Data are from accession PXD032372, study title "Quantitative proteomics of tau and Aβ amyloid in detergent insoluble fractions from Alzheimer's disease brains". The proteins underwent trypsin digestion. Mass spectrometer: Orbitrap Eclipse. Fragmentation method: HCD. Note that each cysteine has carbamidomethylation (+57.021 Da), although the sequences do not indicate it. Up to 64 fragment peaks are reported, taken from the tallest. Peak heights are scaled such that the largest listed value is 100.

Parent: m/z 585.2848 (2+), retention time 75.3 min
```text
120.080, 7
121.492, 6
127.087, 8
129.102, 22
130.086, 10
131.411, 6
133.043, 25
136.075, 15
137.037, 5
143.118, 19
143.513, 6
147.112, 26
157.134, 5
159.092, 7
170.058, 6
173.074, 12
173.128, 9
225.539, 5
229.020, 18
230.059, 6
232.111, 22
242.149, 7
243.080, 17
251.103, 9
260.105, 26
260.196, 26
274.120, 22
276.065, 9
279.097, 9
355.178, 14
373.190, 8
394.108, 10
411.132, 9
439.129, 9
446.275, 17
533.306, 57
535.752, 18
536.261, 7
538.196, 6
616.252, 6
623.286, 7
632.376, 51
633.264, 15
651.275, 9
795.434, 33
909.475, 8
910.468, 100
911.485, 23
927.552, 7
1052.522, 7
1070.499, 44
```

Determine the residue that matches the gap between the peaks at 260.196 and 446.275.
The gap comes to 186.079. The residue that fits is tryptophan (W), residue mass 186.079.

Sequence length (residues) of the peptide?
Residues: 9.

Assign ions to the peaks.
147.112 -> y1 | 260.196 -> y2 | 446.275 -> y3 | 533.306 -> y4 | 632.376 -> y5 | 795.434 -> y6 | 910.468 -> y7 | 1070.499 -> y8 | 535.752 -> y8^2 | 260.105 -> b2 | 538.196 -> b4 | 129.102 -> y1-H2O | 130.086 -> y1-NH3 | 232.111 -> a2 | 251.103 -> N[Deamidated]Y-CO internal | 274.120 -> SW internal | 276.065 -> CN[Deamidated] internal | 279.097 -> N[Deamidated]Y internal | 439.129 -> CN[Deamidated]Y internal | 133.043 -> imm(C(cam)) | 136.075 -> imm(Y) | 159.092 -> imm(W)

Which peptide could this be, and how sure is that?
1. VCN[Deamidated]YVSWIK | 99%

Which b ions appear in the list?
b2 and b4.

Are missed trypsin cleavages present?
No site was missed.

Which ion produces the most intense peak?
The ion observed at m/z 910.468 is y7. It represents the last 7 residues (NYVSWIK), charge 1+.

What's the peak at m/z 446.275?
For m/z 446.275, the assignment is y3: the last 3 residues (WIK), charge 1+.